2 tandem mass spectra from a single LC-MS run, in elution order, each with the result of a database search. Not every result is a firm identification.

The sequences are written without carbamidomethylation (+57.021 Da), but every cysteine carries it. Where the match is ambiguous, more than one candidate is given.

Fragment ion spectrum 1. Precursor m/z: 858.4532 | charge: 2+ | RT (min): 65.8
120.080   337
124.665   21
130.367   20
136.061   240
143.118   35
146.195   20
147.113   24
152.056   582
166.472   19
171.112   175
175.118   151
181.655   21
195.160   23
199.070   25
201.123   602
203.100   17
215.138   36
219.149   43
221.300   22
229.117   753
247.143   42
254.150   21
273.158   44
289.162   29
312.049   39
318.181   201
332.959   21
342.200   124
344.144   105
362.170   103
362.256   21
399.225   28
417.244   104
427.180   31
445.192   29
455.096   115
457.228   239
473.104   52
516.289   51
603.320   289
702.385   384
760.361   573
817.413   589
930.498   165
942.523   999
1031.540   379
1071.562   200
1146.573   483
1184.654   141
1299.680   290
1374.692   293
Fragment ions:
- 175.118: y1
- 201.123: a2
- 215.138: int TI
- 229.117: b2
- 289.162: y2
- 342.200: b3
- 344.144: int DLD
- 445.192: int DLDT
- 457.228: b4
- 516.289: y4
- 603.320: y5
- 702.385: y6
- 817.413: y7
- 930.498: y8
- 1031.540: y9
- 1146.573: y10
- 1374.692: y12
Top hit: DLIDLDTIDVSNLNR (prob. 90%)
Elemental formula: C72H122N20O28 | Precursor mass error: +10.5 ppm | Protein's organism: Homo sapiens | Neutral mass: 1714.892 Da

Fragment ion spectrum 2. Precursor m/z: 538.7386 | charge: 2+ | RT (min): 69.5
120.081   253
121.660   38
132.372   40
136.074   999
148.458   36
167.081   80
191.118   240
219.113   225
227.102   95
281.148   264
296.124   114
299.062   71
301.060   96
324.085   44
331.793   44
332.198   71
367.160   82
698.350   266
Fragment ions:
- 120.081: imm F
- 136.074: imm Y
- 191.118: a2
- 219.113: b2
- 227.102: int PE
- 281.148: y2
- 332.198: b3
- 698.350: b7-H3PO4
Top hit: AFLAS(+79.97)PEYV (prob. 55%)
Neutral mass: 1075.463 Da

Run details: The biological source of the sample is Homo sapiens. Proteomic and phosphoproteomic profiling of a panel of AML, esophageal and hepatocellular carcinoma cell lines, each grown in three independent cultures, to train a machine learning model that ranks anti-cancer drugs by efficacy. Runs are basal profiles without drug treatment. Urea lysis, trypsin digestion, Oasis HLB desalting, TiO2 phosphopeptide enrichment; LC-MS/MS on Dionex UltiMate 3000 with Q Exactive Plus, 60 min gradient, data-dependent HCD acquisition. Sample details: material: cancer cell line. The digestion used trypsin. Acquisition instrument: Q Exactive Plus.